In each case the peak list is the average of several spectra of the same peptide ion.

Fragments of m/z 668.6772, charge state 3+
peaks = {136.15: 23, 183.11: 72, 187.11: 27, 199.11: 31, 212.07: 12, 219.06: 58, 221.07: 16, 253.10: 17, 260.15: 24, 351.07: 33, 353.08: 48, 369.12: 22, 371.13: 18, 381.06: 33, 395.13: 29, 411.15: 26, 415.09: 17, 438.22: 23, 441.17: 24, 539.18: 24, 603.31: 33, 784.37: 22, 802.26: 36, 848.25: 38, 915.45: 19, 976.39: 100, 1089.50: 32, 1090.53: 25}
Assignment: VFSPNDAALLEEDLETLK [90%]
Calculated mass: 2003.0099 Da
Matched intensity: 40%
Bond coverage: 5 of 17
Order not fixed by the main ion series: V1-A8, E11-D13, L14-T16, L17-K18
Matched peaks: 219.06 -> a2, 260.15 -> y2, 603.31 -> y5, 784.37 -> b8-H2O, 802.26 -> b8, 915.45 -> b9, 976.39 -> y8, 1089.50 -> y9, 1090.53 -> y9 13C

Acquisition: The sample is from Zea mays. For these spectra the fragmentation method was HCD. The fragment scans are low resolution (about ±0.5 m/z).